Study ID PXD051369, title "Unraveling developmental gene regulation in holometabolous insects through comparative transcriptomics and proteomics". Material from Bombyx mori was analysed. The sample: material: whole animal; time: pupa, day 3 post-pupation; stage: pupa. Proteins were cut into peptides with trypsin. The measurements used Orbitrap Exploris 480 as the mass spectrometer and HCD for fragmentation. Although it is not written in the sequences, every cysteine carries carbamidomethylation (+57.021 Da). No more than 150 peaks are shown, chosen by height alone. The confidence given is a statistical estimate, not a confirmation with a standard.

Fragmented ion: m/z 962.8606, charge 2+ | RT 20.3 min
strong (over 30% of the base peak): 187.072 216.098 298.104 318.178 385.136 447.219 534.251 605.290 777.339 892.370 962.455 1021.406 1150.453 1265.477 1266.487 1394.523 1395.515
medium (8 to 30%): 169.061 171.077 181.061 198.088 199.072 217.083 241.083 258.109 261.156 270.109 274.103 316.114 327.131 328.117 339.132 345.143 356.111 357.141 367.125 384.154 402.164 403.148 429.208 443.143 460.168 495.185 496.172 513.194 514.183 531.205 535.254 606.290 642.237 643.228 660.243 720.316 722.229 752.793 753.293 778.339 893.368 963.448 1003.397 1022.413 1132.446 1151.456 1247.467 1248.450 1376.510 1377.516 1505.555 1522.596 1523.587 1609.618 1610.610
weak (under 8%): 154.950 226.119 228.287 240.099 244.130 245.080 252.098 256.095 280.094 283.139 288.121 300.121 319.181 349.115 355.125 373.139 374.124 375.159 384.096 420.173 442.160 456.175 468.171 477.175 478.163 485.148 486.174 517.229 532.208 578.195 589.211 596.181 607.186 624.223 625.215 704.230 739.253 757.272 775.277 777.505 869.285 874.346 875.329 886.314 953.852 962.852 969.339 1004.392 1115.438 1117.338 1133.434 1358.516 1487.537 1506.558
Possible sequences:
1. EGESQEDEEDGDASEGNK - very strong, 99%
PTMs: none | Monoisotopic mass: 1923.7090 Da | Mass error: -1.2 ppm | Bond coverage: 15 of 17 | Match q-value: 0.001 | Protein: Nucleolin 1 (A0A8R2R3I2) | Species: Bombyx mori | Observed mass: 1923.707 Da | Residues whose order the peaks leave open: E1-G2, N17-K18
Ion assignments: 1265.48 -> y(12) | 1394.52 -> y(13) | 777.34 -> y(8) | 892.37 -> y(9) | 318.18 -> y(3) | 605.29 -> y(6) | 1021.41 -> y(10) | 534.25 -> y(5) | 1150.45 -> y(11) | 298.10 -> b(3)-H2O | 1395.52 -> y(13) iso1 | 385.14 -> b(4)-H2O | 216.10 -> internal SQ | 1266.49 -> y(12) iso1 | 447.22 -> y(4) | 187.07 -> b(2) | 1376.51 -> y(13)-H2O | 316.11 -> b(3) | 402.16 -> internal GESQ | 169.06 -> b(2)-H2O | 513.19 -> b(5)-H2O | 1505.56 -> y(14)-NH3 | 1609.62 -> y(15) | 893.37 -> y(9) iso1 | 778.34 -> y(8) iso1 | 199.07 -> internal ES-H2O | 642.24 -> b(6)-H2O | 1377.52 -> y(13)-H2O iso1 | 1522.60 -> y(14) | 345.14 -> internal ESQ | 1022.41 -> y(10) iso1 | 1151.46 -> y(11) iso1 | 327.13 -> internal ESQ-H2O | 261.16 -> y(2) | 1132.45 -> y(11)-H2O | 217.08 -> internal ES | 720.32 -> y(7) | 1003.40 -> y(10)-H2O | 198.09 -> internal SQ-H2O | 258.11 -> internal QE | 1247.47 -> y(12)-H2O | 535.25 -> y(5) iso1 | 403.15 -> b(4) | 1610.61 -> y(15) iso1 | 460.17 -> internal SQED | 752.79 -> y(14)-H2O^2 | 606.29 -> y(6) iso1 | 429.21 -> y(4)-H2O | 531.21 -> b(5) | 1248.45 -> y(12)-NH3 | 1523.59 -> y(14) iso1 | 274.10 -> internal GES | 643.23 -> b(6)-NH3 | 753.29 -> y(14)-H2O^2 iso1 | 660.24 -> b(6) | 514.18 -> b(5)-NH3 | 355.13 -> internal QED-H2O | 775.28 -> b(7) | 244.13 -> y(2)-NH3 | 1506.56 -> y(14)-NH3 iso1 | 886.31 -> b(8)-H2O | 373.14 -> internal QED | 1004.39 -> y(10)-H2O iso1 | 875.33 -> y(9)-NH3 | 1133.43 -> y(11)-NH3 | 953.85 -> prec-H2O^2 | 256.10 -> internal GES-H2O | 532.21 -> b(5) iso1 | 319.18 -> y(3) iso1 | 757.27 -> b(7)-H2O | 517.23 -> y(5)-NH3 | 245.08 -> internal ED | 288.12 -> a(3) | 874.35 -> y(9)-H2O | 240.10 -> internal QE-H2O